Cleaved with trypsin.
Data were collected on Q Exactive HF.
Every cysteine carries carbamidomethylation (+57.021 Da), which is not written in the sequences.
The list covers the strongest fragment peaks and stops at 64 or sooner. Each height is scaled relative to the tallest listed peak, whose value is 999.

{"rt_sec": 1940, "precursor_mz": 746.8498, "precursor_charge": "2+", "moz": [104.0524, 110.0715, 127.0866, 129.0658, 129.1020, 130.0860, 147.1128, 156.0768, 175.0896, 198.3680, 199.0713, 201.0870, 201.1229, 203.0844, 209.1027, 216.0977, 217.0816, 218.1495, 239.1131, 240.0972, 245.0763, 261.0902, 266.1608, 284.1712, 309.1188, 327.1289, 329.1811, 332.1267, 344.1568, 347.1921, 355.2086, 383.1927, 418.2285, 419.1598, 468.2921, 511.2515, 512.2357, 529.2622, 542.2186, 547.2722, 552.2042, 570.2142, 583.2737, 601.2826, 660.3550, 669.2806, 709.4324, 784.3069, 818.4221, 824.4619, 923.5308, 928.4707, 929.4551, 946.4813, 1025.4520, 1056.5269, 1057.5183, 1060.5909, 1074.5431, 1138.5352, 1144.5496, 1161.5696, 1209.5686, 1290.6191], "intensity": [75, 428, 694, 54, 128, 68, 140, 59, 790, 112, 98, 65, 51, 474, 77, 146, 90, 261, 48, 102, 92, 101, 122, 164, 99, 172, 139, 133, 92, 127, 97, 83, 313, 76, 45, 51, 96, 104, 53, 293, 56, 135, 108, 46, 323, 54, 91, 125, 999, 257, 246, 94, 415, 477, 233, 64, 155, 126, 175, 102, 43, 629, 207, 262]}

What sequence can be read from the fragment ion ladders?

The precursor sits at m/z 746.8498 with charge 2+, so the neutral mass is 1491.685 Da.

y ions read from the C-terminal end; the starting point is water plus a proton (19.018):
y1 147.1128: +128.0950 = K
y2 218.1495: +71.0367 = A
y3 347.1921: +129.0426 = E
y4 418.2285: +71.0364 = A
y5 547.2722: +129.0437 = E
y6 660.3550: +113.0828 = L/I
y8 818.4221: +158.0671 = a mass that would fit A + S, or G + T
y9 946.4813: +128.0592 = Q
y10 1074.5431: +128.0618 = Q
y11 1161.5696: +87.0265 = S
y12 1290.6191: +129.0495 = E
Remaining mass between the last y ion and MH+: 202.07 = a mass that would fit A + M, or D + S

The b series is read from the N-terminus and starts from a proton (1.007):
b2 203.0844: +202.0771 = a mass that would fit A + M, or D + S, or T + T
b3 332.1267: +129.0423 = E
b4 419.1598: +87.0331 = S

From these steps alone: {202.0771}ESQQ{158.0671}LEAEAK. Read L as L or I.

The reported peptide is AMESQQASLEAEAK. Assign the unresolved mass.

202.0771 Da is AM, whose residues add up to 202.078.
158.0671 Da is AS, whose residues add up to 158.069.
Total: 1491.688 Da calculated, 1491.685 Da from the precursor.

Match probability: 0.99
Peak labels: 147.1128: y1; 218.1495: y2; 347.1921: y3; 418.2285: y4; 547.2722: y5; 660.3550: y6; 818.4221: y8; 946.4813: y9; 1074.5431: y10; 1161.5696: y11; 1290.6191: y12; 203.0844: b2; 332.1267: b3; 419.1598: b4; 129.1020: y1-H2O; 130.0860: y1-NH3; 201.1229: y2-NH3; 329.1811: y3-H2O; 529.2622: y5-H2O; 928.4707: y9-H2O; 929.4551: y9-NH3; 1056.5269: y10-H2O; 1057.5183: y10-NH3; 1144.5496: y11-NH3; 175.0896: a2; 199.0713: int ES-H2O; 201.0870: int EA; 216.0977: int SQ; 217.0816: int ES; 261.0902: int ME; 344.1568: int SQQ; 104.0524: Imm-M
Likely co-fragmented peptide: DESTHVDLQLAHK/2 at m/z 746.87, with 245.0763: b2; 284.1712: y2; 355.2086: y3; 468.2921: y4; 570.2142: b5; 669.2806: b6; 709.4324: y6; 784.3069: b7; 824.4619: y7; 923.5308: y8; 1025.4520: b9; 1060.5909: y9; 1138.5352: b10; 1209.5686: b11